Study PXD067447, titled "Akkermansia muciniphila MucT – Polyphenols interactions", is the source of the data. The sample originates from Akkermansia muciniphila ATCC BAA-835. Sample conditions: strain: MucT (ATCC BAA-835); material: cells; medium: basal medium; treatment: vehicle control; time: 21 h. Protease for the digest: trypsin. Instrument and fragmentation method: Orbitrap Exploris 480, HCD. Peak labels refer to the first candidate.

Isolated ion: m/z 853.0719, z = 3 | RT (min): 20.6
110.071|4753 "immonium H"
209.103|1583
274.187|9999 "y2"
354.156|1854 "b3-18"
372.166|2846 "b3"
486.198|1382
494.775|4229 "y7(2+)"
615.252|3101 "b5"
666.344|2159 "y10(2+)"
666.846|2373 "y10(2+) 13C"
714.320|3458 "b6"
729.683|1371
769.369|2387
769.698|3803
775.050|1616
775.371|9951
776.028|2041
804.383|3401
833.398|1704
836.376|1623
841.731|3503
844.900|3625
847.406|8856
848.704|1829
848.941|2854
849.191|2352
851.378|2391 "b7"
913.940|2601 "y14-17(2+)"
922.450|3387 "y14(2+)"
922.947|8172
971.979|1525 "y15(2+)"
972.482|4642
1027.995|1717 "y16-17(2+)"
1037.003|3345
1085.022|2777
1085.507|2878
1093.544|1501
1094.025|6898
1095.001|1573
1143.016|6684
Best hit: FSHNEVHPYDEVDWTRRDVR
Probability correct: 0.90
Molecular formula: C112H161N35O35
Precursor mass error: +1.7 ppm
Intensity explained: 33%
Source protein: Vitamin B12-dependent ribonucleotide reductase (Amuc_1970, B2UNR7)
Residues: 36-55
Precursor neutral mass: 2556.194 Da
Residues whose order the peaks leave open: F1-H3, N4-E5, P8-D10, E11-D13, W14-D18, V19-R20